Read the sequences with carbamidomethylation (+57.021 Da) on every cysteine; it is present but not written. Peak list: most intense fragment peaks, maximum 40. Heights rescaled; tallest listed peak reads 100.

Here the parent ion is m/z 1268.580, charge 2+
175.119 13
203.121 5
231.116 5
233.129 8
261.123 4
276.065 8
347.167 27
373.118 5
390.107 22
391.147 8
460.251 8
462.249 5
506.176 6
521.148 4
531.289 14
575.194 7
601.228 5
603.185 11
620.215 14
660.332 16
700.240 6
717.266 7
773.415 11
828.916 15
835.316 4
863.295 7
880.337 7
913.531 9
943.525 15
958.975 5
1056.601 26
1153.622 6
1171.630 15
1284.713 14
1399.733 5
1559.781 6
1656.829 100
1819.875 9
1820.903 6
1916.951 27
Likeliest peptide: MVCDNPYPCDLDLGLIEAIGDR (confidence 99%)
Chemical formula: C107H170N28O37S3 | Matched intensity: 93% | Bonds covered: 18 of 21 | Protein: 4-vinyl reductase 4VR domain-containing protein (MXAN_6755, Q1CXK1) | Position in protein: 138-159 | Organism: Myxococcus xanthus | Stretches of unproven order: M1-V2, G14-L15, G20-D21
Peaks accounted for: y15 at 1656.829 | y3 at 347.167 | y17 at 1916.951 | y10 at 1056.601 | internal-CDN at 390.107 | y6 at 660.332 | y9 at 943.525 | y15++ at 828.916 | y11 at 1171.630 | y12 at 1284.713 | b5 at 620.215 | y5 at 531.289 | y1 at 175.119 | y7 at 773.415 | b5-NH3 at 603.185 | y16 at 1819.875 | internal-PY-CO at 233.129 | internal-CD at 276.065 | y4 at 460.251 | b3 at 391.147 | b7 at 880.337 | b6 at 717.266 | b7-NH3 at 863.295 | b6-NH3 at 700.240 | y14 at 1559.781 | b4 at 506.176 | y11-H2O at 1153.622 | a2 at 203.121 | y13 at 1399.733 | internal-PCDLD at 601.228 | internal-PCD at 373.118 | y17++ at 958.975 | b2 at 231.116 | internal-PY at 261.123

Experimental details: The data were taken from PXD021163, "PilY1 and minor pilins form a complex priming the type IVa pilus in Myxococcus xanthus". Sample: Myxococcus xanthus DK 1622. Experimental condition: strain: DK1622 derivative. Protease for the digest: trypsin. Data acquired on Q Exactive.